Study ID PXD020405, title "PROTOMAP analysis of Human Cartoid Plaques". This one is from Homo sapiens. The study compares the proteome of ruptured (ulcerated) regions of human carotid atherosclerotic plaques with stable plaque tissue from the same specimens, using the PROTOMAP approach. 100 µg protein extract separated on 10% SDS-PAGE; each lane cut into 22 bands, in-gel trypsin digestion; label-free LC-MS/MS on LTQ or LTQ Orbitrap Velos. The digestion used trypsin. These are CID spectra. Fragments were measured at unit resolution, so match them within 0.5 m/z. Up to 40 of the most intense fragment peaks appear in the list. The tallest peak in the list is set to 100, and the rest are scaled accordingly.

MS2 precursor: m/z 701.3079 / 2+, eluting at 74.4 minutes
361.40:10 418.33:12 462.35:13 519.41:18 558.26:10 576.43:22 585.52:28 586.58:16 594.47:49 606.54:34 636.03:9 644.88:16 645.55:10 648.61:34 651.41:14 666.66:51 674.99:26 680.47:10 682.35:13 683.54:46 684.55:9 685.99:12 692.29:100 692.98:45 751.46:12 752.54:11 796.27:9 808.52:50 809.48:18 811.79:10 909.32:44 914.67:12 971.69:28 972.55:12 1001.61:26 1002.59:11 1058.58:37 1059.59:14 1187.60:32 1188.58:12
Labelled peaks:
y(2)	361.40
y(3)	462.35
y(4)	648.61
y(5)	808.52
y(6)	971.69
y(7)	1058.58
y(8)	1187.60
y(9)^2	644.88
b(5)	594.47
y(8)-18^2	585.52
y(9)-18^2	636.03
b(5)-18	576.43
p-18^2	692.29
y(5) M+1	809.48
y(6) M+1	972.55
y(7) M+1	1059.59
y(8) M+1	1188.58
First choice: LTESYC[Carbamidomethyl]E[Carbamidomethyl]TWR (confidence 0.60); else LTE[Carbamidomethyl]SYC[Carbamidomethyl]ETWR (confidence 0.10)
Positional isomers that this scan does not fully resolve.